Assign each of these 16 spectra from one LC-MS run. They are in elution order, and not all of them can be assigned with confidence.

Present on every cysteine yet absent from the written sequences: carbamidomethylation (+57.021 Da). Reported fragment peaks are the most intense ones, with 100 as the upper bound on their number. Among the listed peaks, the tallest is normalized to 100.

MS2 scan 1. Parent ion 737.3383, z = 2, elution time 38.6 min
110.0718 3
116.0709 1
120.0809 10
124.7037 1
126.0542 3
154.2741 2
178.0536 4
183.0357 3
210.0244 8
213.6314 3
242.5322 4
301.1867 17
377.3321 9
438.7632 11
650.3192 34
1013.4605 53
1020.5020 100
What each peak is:
110.0718 immonium H
120.0809 immonium F
301.1867 y3
650.3192 y6
1013.4605 y9
Putative peptide: DPFTFTDPDHPGK (highly likely, 85%)
Intensity explained: 44%; Bond coverage: 3 of 12; Protein: Levansucrase (sacB, A0AAI9EJJ2); Observed mass: 1472.662 Da

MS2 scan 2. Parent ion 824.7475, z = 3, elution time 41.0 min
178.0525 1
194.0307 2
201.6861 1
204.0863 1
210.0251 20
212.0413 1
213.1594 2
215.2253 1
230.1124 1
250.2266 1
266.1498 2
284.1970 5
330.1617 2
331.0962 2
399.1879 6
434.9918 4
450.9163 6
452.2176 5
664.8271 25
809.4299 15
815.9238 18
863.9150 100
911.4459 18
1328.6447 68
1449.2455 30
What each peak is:
213.1594 b2
284.1970 b3
399.1879 internal PSVD
664.8271 y12++
863.9150 y16++
1328.6447 y12
Putative peptide: VLAVAEYPSVDPNDVSATKPEDR (about even, 60%)
Observed mass: 2471.221 Da

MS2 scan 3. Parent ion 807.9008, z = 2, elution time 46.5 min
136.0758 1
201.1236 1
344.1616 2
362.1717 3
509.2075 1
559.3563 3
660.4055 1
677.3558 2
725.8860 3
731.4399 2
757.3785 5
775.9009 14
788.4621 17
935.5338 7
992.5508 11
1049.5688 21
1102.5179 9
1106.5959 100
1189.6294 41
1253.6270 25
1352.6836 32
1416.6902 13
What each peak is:
136.0758 immonium Y
201.1236 internal LS
344.1616 b3-H2O
362.1717 b3
509.2075 b4
559.3563 y5
660.4055 y6
731.4399 y7
757.3785 y15++
775.9009 parent-CH4SO++
788.4621 y8
935.5338 y9
992.5508 y10
1049.5688 y11
1106.5959 y12
1189.6294 y13-CH4SO
1253.6270 y13
1416.6902 y14
Putative peptide: TPYM(+15.99)GGGFGATALLSR (almost certain, 99%)
Intensity explained: 85%; Bond coverage: 11 of 15; Protein: Fe3+-siderophore ABC transporter,substrate binding protein (CMN_00335, A0AAI8ZG53); Observed mass: 1613.787 Da

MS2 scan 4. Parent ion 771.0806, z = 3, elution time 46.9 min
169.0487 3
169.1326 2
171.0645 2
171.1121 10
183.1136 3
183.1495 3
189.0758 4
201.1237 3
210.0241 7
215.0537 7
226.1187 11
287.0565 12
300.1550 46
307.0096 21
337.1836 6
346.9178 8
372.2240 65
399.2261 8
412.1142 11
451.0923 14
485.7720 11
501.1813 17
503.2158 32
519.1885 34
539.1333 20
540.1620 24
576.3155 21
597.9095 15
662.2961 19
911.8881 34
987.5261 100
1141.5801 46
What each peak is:
171.1121 b2
226.1187 internal PQ
300.1550 b3
372.2240 y3
399.2261 b4
576.3155 y5
987.5261 y9
Putative peptide: VAEVPLGGTATGTGINTPVGFPQK (highly likely, 90%)
Intensity explained: 42%; Bond coverage: 6 of 23; Protein: Fumarate hydratase class II (fumC, A0AAI8ZJI1); Observed mass: 2310.220 Da

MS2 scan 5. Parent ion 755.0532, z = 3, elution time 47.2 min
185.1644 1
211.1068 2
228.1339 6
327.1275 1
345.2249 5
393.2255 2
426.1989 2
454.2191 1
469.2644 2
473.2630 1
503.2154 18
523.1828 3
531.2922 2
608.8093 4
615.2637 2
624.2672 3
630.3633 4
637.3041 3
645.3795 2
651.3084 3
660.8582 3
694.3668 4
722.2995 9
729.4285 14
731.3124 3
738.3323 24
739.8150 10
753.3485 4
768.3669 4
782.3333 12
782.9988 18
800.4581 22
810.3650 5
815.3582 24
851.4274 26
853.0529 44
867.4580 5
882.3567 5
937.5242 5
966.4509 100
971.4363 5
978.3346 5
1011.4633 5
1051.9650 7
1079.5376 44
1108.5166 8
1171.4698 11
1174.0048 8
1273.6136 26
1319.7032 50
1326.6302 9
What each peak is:
327.1275 b4-H2O
345.2249 y3
426.1989 b5-H2O
469.2644 y9++
531.2922 y5
630.3633 y6
729.4285 y7
800.4581 y8
937.5242 y9
1319.7032 y13
1326.6302 b13
Putative peptide: GDATVLSHYPDGIHAVVADGLR (highly likely, 90%)
Intensity explained: 20%; Bond coverage: 7 of 21; Protein: ThuA-like domain-containing protein (CMN_02616, A0AAI8ZK78); Observed mass: 2262.138 Da

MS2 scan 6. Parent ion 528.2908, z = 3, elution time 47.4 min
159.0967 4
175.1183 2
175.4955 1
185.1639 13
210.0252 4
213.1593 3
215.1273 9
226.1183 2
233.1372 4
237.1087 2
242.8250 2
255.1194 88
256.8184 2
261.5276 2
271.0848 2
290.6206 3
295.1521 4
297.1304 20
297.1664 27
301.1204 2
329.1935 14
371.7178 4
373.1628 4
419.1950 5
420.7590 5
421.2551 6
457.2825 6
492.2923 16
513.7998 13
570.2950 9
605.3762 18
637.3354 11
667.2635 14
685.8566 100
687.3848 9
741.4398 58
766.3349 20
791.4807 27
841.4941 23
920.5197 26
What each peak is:
175.1183 y1
185.1639 a2
213.1593 b2
421.2551 y3
492.2923 y4
605.3762 y5
637.3354 y11++
667.2635 internal PTDHES
685.8566 y12++
791.4807 y7
920.5197 y8
Putative peptide: VLPTDHESVLAFVR (almost certain, 99%)
Intensity explained: 40%; Bond coverage: 8 of 13; Protein: maltose alpha-D-glucosyltransferase (CMN_01694, A0AAI9EKF7); Observed mass: 1581.851 Da

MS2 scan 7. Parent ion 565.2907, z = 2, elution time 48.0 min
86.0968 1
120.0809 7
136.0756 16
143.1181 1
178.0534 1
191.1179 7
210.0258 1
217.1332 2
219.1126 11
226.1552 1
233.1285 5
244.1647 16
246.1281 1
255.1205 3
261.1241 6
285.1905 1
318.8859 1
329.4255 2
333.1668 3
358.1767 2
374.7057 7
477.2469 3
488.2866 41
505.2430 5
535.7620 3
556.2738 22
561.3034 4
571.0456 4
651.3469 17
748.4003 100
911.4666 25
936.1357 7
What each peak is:
120.0809 immonium F
136.0756 immonium Y
191.1179 a2
219.1126 b2
226.1552 y2-H2O
233.1285 internal YP-CO
244.1647 y2
261.1241 internal YP
358.1767 internal PYP
374.7057 y6++
488.2866 y4
505.2430 internal PYPF
556.2738 parent-H2O++
651.3469 y5
748.4003 y6
911.4666 y7
Putative peptide: FAYPYPFPK (almost certain, 99%)
Intensity explained: 88%; Bond coverage: 5 of 8; Protein: Aminopeptidase N (pepN, A0AAI9EKE0); Observed mass: 1128.567 Da

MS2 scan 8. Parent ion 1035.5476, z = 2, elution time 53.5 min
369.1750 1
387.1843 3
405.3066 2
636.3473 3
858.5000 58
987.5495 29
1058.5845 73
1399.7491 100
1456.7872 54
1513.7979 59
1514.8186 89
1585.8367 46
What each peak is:
369.1750 b4-H2O
387.1843 b4
858.5000 y8
987.5495 y9
1058.5845 y10
1399.7491 y13
1456.7872 y14
1513.7979 y15
Putative peptide: SLADVAGGPMIAEPASTILTR (highly likely, 90%)
Intensity explained: 73%; Bond coverage: 7 of 20; Protein: Peptide ABC transporter, substrate-binding lipoprotein (bldKB, A0AAI8ZGW7); Observed mass: 2069.081 Da

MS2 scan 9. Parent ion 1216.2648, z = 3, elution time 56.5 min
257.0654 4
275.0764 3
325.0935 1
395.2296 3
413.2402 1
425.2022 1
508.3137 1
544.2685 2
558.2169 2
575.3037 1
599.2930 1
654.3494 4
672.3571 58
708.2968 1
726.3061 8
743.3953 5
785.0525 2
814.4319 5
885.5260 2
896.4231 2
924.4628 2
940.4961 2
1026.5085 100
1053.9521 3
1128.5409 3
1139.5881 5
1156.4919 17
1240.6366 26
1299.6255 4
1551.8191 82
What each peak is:
413.2402 internal PTIT
425.2022 internal PPTE
558.2169 b6
575.3037 y5
654.3494 y6-H2O
672.3571 y6
708.2968 b8-H2O
726.3061 b8
743.3953 y7
814.4319 y8
1026.5085 y10
1139.5881 y11
1156.4919 b12
1240.6366 y12
1551.8191 y15
Putative peptide: ADGADQPAPEGFPTVTLADNGAPTITIPDAAPPTETK (highly likely, 90%)
Intensity explained: 90%; Bond coverage: 11 of 36; Protein: peptidylprolyl isomerase (CMN_02128, A0AAI8ZJG8); Observed mass: 3645.773 Da

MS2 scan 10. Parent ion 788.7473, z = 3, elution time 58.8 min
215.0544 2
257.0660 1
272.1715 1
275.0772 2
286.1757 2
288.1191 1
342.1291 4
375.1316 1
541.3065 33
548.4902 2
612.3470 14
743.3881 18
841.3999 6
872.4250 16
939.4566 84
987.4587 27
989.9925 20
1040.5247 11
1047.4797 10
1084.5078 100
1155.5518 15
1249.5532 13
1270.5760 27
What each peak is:
272.1715 y2
286.1757 b3
342.1291 internal PDE
541.3065 y5
612.3470 y6
743.3881 y7
872.4250 y8
987.4587 y9
1084.5078 y10
1155.5518 y11
1270.5760 y12
Putative peptide: TAILGVLNQAIDAPDEMAPTAPR (highly likely, 90%)
Intensity explained: 62%; Bond coverage: 10 of 22; Protein: Polyribonucleotide nucleotidyltransferase (pnpA, A0AAI8ZJ90); Observed mass: 2363.220 Da

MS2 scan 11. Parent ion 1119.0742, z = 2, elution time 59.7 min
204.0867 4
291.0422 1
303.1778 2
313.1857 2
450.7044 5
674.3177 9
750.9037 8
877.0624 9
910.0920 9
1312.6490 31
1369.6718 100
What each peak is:
303.1778 y2
313.1857 b4
1312.6490 y12
1369.6718 y13
Putative peptide: AVAAVVDEIGPAIQDLDAADQR (about even, 60%)
Observed mass: 2236.134 Da

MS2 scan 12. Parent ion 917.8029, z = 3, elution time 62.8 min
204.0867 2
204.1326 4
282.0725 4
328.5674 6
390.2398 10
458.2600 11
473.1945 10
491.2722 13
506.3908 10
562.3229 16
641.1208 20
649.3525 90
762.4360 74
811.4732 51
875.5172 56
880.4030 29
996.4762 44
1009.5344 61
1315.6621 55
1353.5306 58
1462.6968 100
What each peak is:
204.1326 y2
390.2398 y4
562.3229 y6
649.3525 y7
762.4360 y8
875.5172 y9
1009.5344 b11
Putative peptide: LAQQAQGAVAAYLDEDTMLLSATSVGK (highly likely, 90%)
Intensity explained: 43%; Bond coverage: 7 of 26; Protein: Polyribonucleotide nucleotidyltransferase (pnpA, A0AAI8ZJ90); Observed mass: 2750.387 Da

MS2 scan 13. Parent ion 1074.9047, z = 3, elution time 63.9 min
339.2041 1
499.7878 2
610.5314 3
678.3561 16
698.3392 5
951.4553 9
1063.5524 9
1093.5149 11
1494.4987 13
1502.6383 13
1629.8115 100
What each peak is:
339.2041 internal PLQ
678.3561 y6
951.4553 y9
1093.5149 y11
1629.8115 y16
Putative peptide: AIELLATAPGVELSDIPTPLQAAGTDPSYVGR (about even, 60%)
Observed mass: 3221.692 Da

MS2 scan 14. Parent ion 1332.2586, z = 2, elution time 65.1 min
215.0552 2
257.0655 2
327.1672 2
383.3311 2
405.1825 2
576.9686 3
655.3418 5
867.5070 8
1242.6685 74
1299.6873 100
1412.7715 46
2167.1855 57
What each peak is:
327.1672 internal PQT
1242.6685 y12
1299.6873 y13
1412.7715 y14
Putative peptide: IGTILPQTGSLAVLGPPEFAGVDLAVK (about even, 60%)
Observed mass: 2662.503 Da

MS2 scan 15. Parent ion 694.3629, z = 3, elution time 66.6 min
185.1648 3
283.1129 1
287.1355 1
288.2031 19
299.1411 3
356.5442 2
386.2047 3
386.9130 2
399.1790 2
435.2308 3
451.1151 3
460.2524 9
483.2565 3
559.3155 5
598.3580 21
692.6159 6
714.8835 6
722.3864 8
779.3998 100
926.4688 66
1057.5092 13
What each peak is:
185.1648 a2
287.1355 internal TAN
288.2031 y2
386.2047 y3-NH3
460.2524 y4
559.3155 y5
598.3580 b6
722.3864 y6
779.3998 y7
926.4688 y8
1057.5092 y9
Putative peptide: VITANVPLSEMFGYVGDLR (highly likely, 90%)
Intensity explained: 89%; Bond coverage: 8 of 18; Protein: Elongation factor G (fusA, A0AAI9ELE2); Observed mass: 2080.067 Da

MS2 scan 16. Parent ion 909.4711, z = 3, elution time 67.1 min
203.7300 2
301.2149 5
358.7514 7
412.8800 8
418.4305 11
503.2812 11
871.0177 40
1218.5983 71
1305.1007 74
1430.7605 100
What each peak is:
503.2812 y5
1218.5983 y12
1430.7605 y14
Putative peptide: DEDATLVEVNPLVLTESGDIIALDGK (about even, 60%)
Observed mass: 2725.391 Da

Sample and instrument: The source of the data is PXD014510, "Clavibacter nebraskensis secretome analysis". Derived from Clavibacter nebraskensis NCPPB 2581. Experimental condition: material: bacterial secretome; strain: DOAB232 (weakly aggressive); medium: tomato xylem sap (non-host). Digestion enzyme: trypsin. The data come from Q Exactive.